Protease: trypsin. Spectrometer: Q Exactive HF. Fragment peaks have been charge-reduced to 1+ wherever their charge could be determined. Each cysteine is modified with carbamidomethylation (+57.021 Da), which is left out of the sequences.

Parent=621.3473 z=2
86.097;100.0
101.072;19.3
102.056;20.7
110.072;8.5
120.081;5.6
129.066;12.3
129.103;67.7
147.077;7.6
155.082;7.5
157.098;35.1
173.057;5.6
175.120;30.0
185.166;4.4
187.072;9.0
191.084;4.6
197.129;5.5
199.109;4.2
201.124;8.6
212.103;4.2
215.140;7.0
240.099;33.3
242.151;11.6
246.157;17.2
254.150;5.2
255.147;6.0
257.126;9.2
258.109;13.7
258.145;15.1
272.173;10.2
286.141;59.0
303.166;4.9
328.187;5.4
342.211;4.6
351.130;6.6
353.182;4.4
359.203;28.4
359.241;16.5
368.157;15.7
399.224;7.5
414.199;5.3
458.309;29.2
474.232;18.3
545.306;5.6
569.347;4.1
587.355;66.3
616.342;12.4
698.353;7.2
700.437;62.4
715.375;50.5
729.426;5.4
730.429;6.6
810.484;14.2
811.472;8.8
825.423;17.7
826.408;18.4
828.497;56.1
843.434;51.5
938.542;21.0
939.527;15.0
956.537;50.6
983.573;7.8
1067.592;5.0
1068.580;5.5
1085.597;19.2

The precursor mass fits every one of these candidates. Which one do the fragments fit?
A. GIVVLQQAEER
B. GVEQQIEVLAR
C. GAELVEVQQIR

GVEQQIEVLAR, listed as B. Matching b and y ions: 3 for A, 11 for B and 4 for C.

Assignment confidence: high
Marked peaks:
- 86.097: Imm-L/I
- 101.072: Imm-Q
- 102.056: Imm-E
- 129.103: a2+
- 157.098: b2+
- 175.120: y1+
- 240.099: EQ-H2O internal
- 242.151: QI internal
- 246.157: y2+
- 257.126: QQ internal
- 258.109: EQ internal
- 258.145: a3+
- 286.141: b3+
- 342.211: y3-NH3+
- 359.241: y3+
- 414.199: b4+
- 458.309: y4+
- 569.347: y5-H2O+
- 587.355: y5+
- 700.437: y6+
- 810.484: y7-H2O+
- 811.472: y7-NH3+
- 828.497: y7+
- 938.542: y8-H2O+
- 939.527: y8-NH3+
- 1068.580: y9-NH3+
- 1085.597: y9+